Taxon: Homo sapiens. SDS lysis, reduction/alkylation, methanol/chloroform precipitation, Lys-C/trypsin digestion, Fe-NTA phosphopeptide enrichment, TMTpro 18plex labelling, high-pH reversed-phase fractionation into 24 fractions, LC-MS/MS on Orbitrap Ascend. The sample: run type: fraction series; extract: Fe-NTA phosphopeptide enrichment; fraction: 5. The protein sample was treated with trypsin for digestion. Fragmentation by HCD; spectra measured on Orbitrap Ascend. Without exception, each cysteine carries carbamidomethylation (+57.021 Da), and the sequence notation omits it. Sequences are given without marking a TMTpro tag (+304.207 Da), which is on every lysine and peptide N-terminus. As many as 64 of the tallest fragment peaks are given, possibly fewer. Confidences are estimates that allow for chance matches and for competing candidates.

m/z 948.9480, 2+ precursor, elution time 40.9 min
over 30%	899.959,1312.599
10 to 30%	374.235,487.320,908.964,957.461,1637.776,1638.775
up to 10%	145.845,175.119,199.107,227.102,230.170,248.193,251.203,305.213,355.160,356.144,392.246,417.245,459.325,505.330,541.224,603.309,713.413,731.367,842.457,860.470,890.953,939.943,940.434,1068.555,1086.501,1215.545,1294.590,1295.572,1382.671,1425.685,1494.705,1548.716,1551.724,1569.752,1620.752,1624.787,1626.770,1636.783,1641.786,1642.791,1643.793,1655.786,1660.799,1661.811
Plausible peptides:
#1 S(+79.97)IPEEPEQGELER, very high, 99%
Modifications: phosphorylation on S1
Theoretical neutral mass: 1895.8838 Da
Mass error: -1.3 ppm
Cleavages seen: 9 of 12
Organism: Homo sapiens
Observed mass: 1895.881 Da
Termini: one end was not made by the enzyme
Stretches of unproven order: P6-E7, G9-E10, L11-E12
Fragment matches: y1+ +R 175.119, y3+ +LE 417.245, y5+ +GE 603.309, y6+ +Q 731.367, y8+ +PE 957.461, y9+ +E 1086.501, y10+ +E 1215.545, y11+ +P 1312.599, y12+ +I 1425.685, b5+ 940.434, b8+ +PEQ 1294.590, y11-NH3+ 1295.572, b2-H3PO4+ 487.320, b4-H3PO4+ 713.413, b5-H3PO4+ 842.457, b7-H3PO4+ 1068.555, b10-H3PO4+ 1382.671, b12-H3PO4+ 1624.787, parent-H3PO4++ 899.959, parent-H2O++ 939.943, int. PE-CO 199.107, int. PE 227.102, int. PEQ 355.160, int. PEE 356.144, int. PEQGE 541.224, tag ion 305.213